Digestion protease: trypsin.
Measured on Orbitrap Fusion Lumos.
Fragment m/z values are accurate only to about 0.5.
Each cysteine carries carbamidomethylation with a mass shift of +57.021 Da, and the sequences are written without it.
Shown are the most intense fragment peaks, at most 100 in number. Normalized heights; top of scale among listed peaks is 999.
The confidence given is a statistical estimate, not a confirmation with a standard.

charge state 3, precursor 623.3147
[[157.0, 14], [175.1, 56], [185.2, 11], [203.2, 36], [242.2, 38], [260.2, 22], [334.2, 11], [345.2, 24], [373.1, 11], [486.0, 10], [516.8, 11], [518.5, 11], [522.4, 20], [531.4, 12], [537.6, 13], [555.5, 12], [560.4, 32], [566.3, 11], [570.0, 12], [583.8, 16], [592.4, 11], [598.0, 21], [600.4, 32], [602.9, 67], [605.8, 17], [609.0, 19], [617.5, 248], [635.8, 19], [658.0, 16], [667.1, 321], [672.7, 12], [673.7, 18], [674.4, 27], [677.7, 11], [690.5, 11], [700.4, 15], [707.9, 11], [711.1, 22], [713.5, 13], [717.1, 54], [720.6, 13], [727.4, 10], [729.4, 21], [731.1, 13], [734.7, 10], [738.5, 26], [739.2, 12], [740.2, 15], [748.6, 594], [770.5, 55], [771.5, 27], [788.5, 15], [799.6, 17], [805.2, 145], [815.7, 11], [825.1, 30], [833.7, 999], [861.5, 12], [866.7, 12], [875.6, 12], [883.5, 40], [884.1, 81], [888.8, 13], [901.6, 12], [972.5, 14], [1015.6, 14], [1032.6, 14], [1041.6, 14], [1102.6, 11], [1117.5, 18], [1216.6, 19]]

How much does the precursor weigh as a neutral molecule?
Multiplying (m/z − 1.00728) by 3 gives a neutral mass of 1866.922 Da.

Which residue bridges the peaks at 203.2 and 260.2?
The interval measures 57.0 and matches glycine (G), residue mass 57.0.

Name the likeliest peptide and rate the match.
- TTGLYVNSMLAGEEARR: 99%

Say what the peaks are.
203.2 [b2], 242.2 [b3-H2O], 260.2 [b3], 560.4 [y10^2], 667.1 [y12^2], 748.6 [y13^2], 770.5 [y7-H2O], 805.2 [y14^2], 833.7 [y15^2], 883.5 [y8-H2O], 884.1 [y16^2]

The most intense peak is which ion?
The signal at m/z 833.7 is annotated y15^2: the last 15 residues (GLYVNSMLAGEEARR), charge 2+.

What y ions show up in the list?
y10, y12, y13, y14, y15 and y16.